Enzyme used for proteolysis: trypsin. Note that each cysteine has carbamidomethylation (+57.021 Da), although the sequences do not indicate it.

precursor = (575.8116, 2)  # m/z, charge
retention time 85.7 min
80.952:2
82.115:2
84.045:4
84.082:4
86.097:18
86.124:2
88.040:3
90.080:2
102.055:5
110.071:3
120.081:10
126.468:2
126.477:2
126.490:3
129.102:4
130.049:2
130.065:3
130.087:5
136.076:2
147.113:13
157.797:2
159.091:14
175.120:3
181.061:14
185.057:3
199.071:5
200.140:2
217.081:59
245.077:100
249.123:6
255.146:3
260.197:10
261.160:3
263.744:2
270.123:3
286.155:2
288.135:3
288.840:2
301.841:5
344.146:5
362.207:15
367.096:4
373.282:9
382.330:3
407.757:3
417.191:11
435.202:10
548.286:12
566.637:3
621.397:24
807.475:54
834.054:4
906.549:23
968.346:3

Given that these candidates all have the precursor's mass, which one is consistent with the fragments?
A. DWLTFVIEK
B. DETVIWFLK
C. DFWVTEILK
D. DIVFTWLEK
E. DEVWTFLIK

Option E. Series b and y, matched ions: 1 for A, 4 for B, 3 for C, 1 for D and 8 for E.

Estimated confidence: confident, 99%
Assignments: 245.08 (b2), 217.08 (a2), 807.48 (y6), 621.40 (y5), 906.55 (y7), 86.10 (imm(L/I)), 362.21 (internal TFL), 159.09 (imm(W)), 147.11 (y1), 548.29 (internal WTFL), 417.19 (internal WTF-H2O), 435.20 (internal WTF), 120.08 (imm(F)), 260.20 (y2), 373.28 (y3), 249.12 (internal TF), 130.09 (y1-NH3), 344.15 (b3), 102.06 (imm(E)), 84.05 (imm(E-H2O)), 129.10 (y1-H2O), 84.08 (imm(K-NH3)), 270.12 (internal WT-H2O), 261.16 (internal FL), 88.04 (a1), 288.14 (internal WT), 286.16 (internal VW)